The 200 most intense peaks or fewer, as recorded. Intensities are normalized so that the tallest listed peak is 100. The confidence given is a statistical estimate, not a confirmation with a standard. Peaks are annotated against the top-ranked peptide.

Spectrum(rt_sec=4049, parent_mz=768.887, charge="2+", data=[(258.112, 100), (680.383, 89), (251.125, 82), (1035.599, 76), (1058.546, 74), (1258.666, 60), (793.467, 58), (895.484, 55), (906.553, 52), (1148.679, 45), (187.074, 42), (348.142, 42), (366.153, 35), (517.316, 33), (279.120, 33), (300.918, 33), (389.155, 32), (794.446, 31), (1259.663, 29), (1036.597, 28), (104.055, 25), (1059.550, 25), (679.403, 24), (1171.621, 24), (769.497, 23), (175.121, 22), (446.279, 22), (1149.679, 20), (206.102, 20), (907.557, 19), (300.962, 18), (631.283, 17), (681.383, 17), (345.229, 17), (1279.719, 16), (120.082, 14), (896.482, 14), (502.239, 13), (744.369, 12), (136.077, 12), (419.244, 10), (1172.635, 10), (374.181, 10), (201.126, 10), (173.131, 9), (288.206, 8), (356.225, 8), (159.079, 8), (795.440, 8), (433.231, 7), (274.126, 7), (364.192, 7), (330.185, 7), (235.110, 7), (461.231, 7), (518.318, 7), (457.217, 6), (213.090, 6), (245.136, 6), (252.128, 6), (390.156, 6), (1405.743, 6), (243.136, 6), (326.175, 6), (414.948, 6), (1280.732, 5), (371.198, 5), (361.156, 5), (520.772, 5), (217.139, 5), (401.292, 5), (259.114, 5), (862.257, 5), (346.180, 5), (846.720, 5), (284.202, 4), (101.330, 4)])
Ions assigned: 175.121 y1 +R, 288.206 y2 +I, 401.292 y3 +L, 679.403 y5 +FM, 895.484 y7 +TD, 1058.546 y8 +Y, 1171.621 y9 +L, 1258.666 y10 +S, 1405.743 y11 +F, 279.120 b2 +MF, 366.153 b3 +S, 520.772 y8-H2O(2+), 348.142 b3-H2O, 461.231 b4-H2O, 251.125 a2, 346.180 internal SLY-H2O, 364.192 internal SLY, 104.055 imm. M, 120.082 imm. F, 136.077 imm. Y, 252.128 a2+i, 896.482 y7+i, 1059.550 y8+i, 1172.635 y9+i, 1259.663 y10+i
Best candidate: MFSLYTDFMLIR [fairly high]
Elemental formula: C72H109N15O18S2 | Theoretical neutral mass: 1535.7516 Da | Backbone bonds with an ion: 9 of 11 | Protein: Glycosyltransferase family 4 protein (CNY62_02900, A0A1D2KXV3) | Location: 96-107 | Precursor neutral mass: 1535.759 Da | Residues whose order the peaks leave open: T6-D7, F8-M9

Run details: Conditions of this sample: material: bacterial cells; medium: meat simulation medium; time: exponential growth phase. Digestion enzyme: trypsin. Fragmentation: HCD; instrument: Q Exactive HF-X.